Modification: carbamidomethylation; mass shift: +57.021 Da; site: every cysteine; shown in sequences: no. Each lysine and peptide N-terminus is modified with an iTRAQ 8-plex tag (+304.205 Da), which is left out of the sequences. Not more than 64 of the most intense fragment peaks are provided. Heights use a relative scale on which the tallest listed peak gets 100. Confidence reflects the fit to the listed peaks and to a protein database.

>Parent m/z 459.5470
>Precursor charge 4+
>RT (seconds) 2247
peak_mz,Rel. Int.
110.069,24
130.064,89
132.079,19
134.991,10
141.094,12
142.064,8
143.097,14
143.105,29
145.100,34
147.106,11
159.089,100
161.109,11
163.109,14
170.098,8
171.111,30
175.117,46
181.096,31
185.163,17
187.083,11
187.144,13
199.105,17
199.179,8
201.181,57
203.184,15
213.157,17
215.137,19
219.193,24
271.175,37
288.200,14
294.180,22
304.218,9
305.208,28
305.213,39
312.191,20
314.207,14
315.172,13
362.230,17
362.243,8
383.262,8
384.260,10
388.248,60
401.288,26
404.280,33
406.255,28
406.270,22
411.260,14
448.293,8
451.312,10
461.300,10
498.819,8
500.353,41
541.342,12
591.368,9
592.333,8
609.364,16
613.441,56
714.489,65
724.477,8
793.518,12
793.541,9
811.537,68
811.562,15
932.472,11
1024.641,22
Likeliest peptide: TWKPTLVILR
How sure: high, 99%
Modifications: only the fixed ones; Elemental formula: C73[13C]14H147N21[15N]2O19; Precursor error: -3.5 ppm; Intensity explained: 44%; Cleavages seen: 9 of 9; Measured neutral mass: 1834.159 Da; Order not fixed by the main ion series: none
Assignments:
ion	m/z
imm(W)	159.089
y7+	811.537
y6+	714.489
y5+	613.441
y1+	175.117
y4+	500.353
cleaved tag	305.213
y2-NH3+	271.175
b1+	406.255
y3+	401.288
int(PTL-H2O)	294.180
y7++	406.270
b3+	1024.641
int(PTL)	312.191
int(PTLV)	411.260
y2+	288.200
int(TLV)	314.207
y7-H2O+	793.518
y3-NH3+	384.260
b2+	592.333

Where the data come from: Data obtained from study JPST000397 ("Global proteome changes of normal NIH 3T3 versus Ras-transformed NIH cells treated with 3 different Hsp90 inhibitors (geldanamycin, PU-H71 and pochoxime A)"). The sample was obtained from Mus musculus. Conditions of this sample: material: cultured fibroblast cells; time: 24 h treatment; medium: DMEM with 10% fetal bovine serum; mixed in run: normal NIH-3T3 and Ras-transformed NIH-3T3 cells treated with vehicle (DMSO), geldanamycin, PU-H71 or pochoxime A. Protein cleavage by trypsin. The spectra were recorded on TripleTOF 5600.